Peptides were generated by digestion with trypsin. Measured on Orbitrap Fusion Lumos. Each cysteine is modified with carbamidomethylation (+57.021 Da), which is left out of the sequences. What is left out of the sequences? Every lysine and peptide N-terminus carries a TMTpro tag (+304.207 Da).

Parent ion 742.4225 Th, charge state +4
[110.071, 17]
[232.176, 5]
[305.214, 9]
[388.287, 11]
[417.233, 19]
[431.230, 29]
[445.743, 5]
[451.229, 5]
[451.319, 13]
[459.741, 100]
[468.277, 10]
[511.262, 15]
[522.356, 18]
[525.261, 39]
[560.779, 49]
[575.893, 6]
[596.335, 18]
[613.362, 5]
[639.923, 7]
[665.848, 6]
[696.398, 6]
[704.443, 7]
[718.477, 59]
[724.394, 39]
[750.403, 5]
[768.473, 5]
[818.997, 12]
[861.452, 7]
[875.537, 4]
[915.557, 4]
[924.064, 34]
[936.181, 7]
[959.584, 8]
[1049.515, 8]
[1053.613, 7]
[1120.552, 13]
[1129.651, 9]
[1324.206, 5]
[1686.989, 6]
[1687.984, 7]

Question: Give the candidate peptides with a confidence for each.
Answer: YQQHGMAPLTQEQKPVAK
Probability correct: 99%

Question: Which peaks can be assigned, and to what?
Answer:
| m/z | ion |
|---|---|
| 110.071 | Imm-H |
| 305.214 | intact tag |
| 431.230 | b4++ |
| 451.229 | b5-NH3++ |
| 451.319 | y1 |
| 459.741 | b5++ |
| 468.277 | b1 |
| 522.356 | y2 |
| 525.261 | b6++ |
| 560.779 | b7++ |
| 575.893 | y5++ |
| 596.335 | b2 |
| 639.923 | y6++ |
| 665.848 | b9++ |
| 696.398 | a3 |
| 704.443 | y7++ |
| 718.477 | y4 |
| 724.394 | b3 |
| 750.403 | b14+++ |
| 768.473 | y8++ |
| 818.997 | y9++ |
| 861.452 | b4 |
| 875.537 | y10++ |
| 915.557 | y11-NH3++ |
| 924.064 | y11++ |
| 959.584 | y12++ |
| 1049.515 | b6 |
| 1053.613 | y14++ |
| 1120.552 | b7 |